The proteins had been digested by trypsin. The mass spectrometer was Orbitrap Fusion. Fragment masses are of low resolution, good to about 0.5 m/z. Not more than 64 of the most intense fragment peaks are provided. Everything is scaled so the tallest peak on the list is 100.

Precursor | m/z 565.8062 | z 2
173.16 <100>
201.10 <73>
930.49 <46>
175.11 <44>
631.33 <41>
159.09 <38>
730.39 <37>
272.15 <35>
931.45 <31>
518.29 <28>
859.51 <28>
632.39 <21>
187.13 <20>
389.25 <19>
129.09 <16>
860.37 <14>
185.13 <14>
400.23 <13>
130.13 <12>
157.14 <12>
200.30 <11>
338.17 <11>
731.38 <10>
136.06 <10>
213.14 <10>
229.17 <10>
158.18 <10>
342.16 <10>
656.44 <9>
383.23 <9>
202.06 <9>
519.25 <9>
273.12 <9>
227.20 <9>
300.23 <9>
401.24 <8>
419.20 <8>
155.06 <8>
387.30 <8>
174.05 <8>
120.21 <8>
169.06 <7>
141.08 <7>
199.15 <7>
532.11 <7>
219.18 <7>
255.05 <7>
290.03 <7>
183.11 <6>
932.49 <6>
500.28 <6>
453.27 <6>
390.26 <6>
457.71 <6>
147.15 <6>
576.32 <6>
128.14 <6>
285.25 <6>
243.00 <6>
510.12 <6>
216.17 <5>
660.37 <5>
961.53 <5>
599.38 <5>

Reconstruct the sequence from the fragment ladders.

Precursor m/z 565.8062 at 2+ works out to 1129.598 Da neutral mass.

y series, C-terminal end first, starting from the mass of water plus a proton (19.018):
y1 175.11: +156.09 = R
y2 290.03: +114.92 = D
y3 389.25: +99.22 = V
y4 518.29: +129.04 = E
y5 631.33: +113.04 = L/I
y6 730.39: +99.06 = V
y7 859.51: +129.12 = E
y8 930.49: +70.98 = A
Mass difference, last y ion to MH+: 200.12 = maybe A + E, or L/I + S, or T + V; order not shown

Here is the b series, read from the N-terminus and starting from a proton (1.007):
b2 201.10: +200.09 = maybe A + E, or L/I + S, or T + V; order not shown
b3 272.15: +71.05 = A
b4 401.24: +129.09 = E

Result: <gap 200.09>AEVLEVDR, incomplete where a mass is shown. Read L as L or I.

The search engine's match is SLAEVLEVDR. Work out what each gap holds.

200.09: SL, 200.116 by calculation
Its calculated mass is 1129.598 Da, and the precursor gives 1129.598.

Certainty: confident
Fragment matches:
mz,ion
173.16,a2
201.10,b2
930.49,y8
175.11,y1
631.33,y5
730.39,y6
272.15,b3
931.45,y8 iso1
518.29,y4
859.51,y7
632.39,y5 iso1
389.25,y3
860.37,y7 iso1
157.14,y1-H2O
731.38,y6 iso1
383.23,b4-H2O
519.25,y4 iso1
401.24,b4
290.03,y2
183.11,b2-H2O
390.26,y3 iso1